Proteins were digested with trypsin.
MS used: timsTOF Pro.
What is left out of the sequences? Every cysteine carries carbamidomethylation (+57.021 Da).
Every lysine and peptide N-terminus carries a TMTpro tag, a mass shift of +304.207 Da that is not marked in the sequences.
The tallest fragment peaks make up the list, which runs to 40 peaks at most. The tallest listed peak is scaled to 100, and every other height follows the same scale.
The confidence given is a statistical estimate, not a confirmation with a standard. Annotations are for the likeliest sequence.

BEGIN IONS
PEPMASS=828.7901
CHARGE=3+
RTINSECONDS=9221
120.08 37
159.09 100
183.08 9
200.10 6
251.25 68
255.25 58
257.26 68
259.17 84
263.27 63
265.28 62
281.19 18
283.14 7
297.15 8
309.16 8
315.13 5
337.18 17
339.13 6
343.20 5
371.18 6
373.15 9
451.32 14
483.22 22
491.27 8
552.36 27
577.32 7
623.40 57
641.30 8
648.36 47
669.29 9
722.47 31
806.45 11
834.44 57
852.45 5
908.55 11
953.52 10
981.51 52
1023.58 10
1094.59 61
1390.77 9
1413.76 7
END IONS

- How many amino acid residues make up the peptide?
  17 residues long.

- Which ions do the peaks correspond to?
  {"y1 +K": 451.32, "y2 +T": 552.36, "y3 +A": 623.40, "y4 +V": 722.47, "y5 +W": 908.55, "y6 +D": 1023.58, "b3 +GQS": 577.32, "b4 +A": 648.36, "b5 +W": 834.44, "b6 +F": 981.51, "b7 +L": 1094.59, "a5": 806.45, "a6": 953.52, "int AQ": 200.10, "int QAD": 315.13, "int ADW": 373.15, "int PAQAD": 483.22, "int PAQADW": 669.29, "immonium F": 120.08, "immonium W": 159.09}

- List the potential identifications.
  GQSAWFLPAQADWVATK
Match probability: 0.98

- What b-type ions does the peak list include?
  b3, b4, b5, b6 and b7.